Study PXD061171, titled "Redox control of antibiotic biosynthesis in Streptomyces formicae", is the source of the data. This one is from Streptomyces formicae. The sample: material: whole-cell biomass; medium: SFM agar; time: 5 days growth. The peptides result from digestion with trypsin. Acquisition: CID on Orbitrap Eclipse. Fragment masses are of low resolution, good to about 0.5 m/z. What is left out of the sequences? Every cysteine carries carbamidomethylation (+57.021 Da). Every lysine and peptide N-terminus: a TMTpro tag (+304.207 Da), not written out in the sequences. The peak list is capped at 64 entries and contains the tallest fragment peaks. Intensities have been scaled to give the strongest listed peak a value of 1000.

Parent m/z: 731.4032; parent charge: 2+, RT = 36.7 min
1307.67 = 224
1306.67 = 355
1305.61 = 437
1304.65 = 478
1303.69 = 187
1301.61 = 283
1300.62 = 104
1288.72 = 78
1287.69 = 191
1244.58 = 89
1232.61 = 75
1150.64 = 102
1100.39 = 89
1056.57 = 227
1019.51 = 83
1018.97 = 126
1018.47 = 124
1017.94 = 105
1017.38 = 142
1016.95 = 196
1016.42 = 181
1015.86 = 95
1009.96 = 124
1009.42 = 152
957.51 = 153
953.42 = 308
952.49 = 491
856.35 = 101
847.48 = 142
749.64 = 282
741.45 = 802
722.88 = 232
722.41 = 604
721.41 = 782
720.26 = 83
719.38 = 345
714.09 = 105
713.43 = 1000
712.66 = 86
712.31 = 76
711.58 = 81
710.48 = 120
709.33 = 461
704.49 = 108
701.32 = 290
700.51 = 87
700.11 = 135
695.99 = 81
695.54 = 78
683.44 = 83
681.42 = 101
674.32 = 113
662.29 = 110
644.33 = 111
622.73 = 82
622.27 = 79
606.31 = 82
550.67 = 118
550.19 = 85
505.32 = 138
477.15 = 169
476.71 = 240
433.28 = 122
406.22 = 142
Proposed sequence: TVTDTAGTVHR
Probability: 99%
Mods: only the fixed ones
Monoisotopic mass: 1460.7908 Da
Matched intensity: 22%
Cleavages seen: 6 of 10
Ion assignments:
406.22 → b1
505.32 → b2
606.31 → b3
622.27 → y6-H2O
721.41 → b4
741.45 → y7
856.35 → y8
957.51 → y9
1056.57 → y10
1150.64 → b9
1287.69 → b10
1288.72 → b10 iso1